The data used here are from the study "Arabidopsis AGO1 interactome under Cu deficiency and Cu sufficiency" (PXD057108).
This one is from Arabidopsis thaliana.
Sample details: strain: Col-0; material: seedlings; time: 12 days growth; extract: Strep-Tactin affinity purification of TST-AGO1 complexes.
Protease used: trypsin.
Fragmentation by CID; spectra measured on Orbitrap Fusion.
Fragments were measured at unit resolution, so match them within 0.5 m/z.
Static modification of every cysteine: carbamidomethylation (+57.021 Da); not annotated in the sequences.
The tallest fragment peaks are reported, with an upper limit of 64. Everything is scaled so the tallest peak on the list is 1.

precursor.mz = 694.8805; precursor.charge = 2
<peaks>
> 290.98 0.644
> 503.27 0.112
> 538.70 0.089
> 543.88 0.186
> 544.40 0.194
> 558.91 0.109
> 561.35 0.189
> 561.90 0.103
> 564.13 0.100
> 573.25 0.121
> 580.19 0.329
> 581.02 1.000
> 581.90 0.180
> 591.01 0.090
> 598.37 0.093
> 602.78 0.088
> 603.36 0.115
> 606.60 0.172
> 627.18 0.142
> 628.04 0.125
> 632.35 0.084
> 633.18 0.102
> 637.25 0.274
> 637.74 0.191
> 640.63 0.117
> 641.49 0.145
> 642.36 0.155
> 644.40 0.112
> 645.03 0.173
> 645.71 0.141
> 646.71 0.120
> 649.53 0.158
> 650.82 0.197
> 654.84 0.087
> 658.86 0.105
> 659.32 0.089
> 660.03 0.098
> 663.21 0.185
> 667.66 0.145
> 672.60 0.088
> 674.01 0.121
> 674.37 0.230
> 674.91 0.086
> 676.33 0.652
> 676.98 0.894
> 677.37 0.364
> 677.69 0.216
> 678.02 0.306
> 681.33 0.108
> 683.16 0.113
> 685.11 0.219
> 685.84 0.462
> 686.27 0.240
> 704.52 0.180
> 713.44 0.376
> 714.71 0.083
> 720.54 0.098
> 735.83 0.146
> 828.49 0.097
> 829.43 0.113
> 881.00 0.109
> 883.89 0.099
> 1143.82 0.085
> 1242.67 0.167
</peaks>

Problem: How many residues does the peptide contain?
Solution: The peptide is 12 residues long.

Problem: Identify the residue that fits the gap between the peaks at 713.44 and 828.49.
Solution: The residue matching the gap of 115.05 is aspartate (D), residue mass 115.03.

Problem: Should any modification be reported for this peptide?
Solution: No, nothing to report.

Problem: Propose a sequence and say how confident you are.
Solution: VSDKMDPKELVK
Match probability: 99%

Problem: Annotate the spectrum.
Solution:
| m/z | ion |
|---|---|
| 676.33 | b6 |
| 685.84 | parent-H2O^2 |
| 713.44 | y6 |
| 544.40 | b5-NH3 or y9^2 |
| 561.35 | b5 |
| 1242.67 | b11 |
| 828.49 | y7 |
| 598.37 | y5-H2O |
| 659.32 | b6-NH3 |

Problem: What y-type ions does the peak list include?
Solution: y6 and y7.

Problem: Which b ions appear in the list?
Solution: b5, b6 and b11.

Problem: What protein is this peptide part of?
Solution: Phospho-2-dehydro-3-deoxyheptonate aldolase (At1g22410, Q9SK84), residues 361 to 372 (other genes whose proteins hold it: 2).

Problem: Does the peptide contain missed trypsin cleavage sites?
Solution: 2 skipped, after K4 and K8.